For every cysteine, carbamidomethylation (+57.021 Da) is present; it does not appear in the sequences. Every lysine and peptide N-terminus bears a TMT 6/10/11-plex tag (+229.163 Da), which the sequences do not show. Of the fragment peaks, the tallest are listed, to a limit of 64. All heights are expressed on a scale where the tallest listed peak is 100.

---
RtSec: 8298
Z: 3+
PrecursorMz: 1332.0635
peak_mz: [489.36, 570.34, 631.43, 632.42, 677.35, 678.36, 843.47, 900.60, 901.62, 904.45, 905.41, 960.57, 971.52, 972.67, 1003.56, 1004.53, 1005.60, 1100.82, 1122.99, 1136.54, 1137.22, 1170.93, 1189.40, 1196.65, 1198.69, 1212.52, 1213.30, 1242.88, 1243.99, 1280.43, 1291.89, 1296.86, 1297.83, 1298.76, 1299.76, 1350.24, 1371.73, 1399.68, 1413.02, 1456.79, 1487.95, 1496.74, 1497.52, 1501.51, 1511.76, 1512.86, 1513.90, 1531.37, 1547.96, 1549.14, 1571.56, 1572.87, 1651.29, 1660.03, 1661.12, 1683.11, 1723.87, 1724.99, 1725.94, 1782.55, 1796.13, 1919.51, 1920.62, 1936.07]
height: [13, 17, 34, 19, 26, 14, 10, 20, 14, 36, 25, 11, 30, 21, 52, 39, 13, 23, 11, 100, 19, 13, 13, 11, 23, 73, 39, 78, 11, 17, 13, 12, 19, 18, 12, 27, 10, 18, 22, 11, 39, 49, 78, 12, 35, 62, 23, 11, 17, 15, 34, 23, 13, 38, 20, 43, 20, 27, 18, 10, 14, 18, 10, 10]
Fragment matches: 489.36 y2, 631.43 y4, 843.47 y6, 900.60 y7, 971.52 y8, 1198.69 y10, 1297.83 y11, 1511.76 y13, 1723.87 y15, 1212.52 y20^2, 1496.74 y26^2, 677.35 b4, 904.45 b6, 1003.56 b7, 1456.79 b12, 1100.82 b17^2, 1136.54 b18^2, 1291.89 b21^2, 1547.96 b26^2, 1196.65 b10-H2O, 678.36 b4 M+1, 901.62 y7 M+1, 905.41 b6 M+1, 972.67 y8 M+1, 1004.53 b7 M+1, 1298.76 y11 M+1
Sequences that fit:
1) QGFDLNVPGGEIDASLKAPDVDVNIAGPDAALK - 0.99
Modified residues: only the fixed ones
Formula: C169[13C]12H292N41[15N]3O56
Theoretical neutral mass: 3993.1667 Da
Mass error: +0.5 ppm
Protein: Neuroblast differentiation-associated protein AHNAK (AHNAK, Q09666)

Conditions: The sample under study is from Homo sapiens. Proximity-labeling proteomics compared the interaction partners of the closely related G protein subunits Gαi1 and Gαi2 to explain why Gαi1 engages targets such as PDZ-RhoGEF more strongly. Labeled proteins were digested on bead, multiplexed with TMT 11-plex and fractionated, so each run mixes all conditions. The protease used was trypsin. The spectra come from Orbitrap Fusion, and fragmentation was by CID. Fragments were measured at unit resolution, so match them within 0.5 m/z.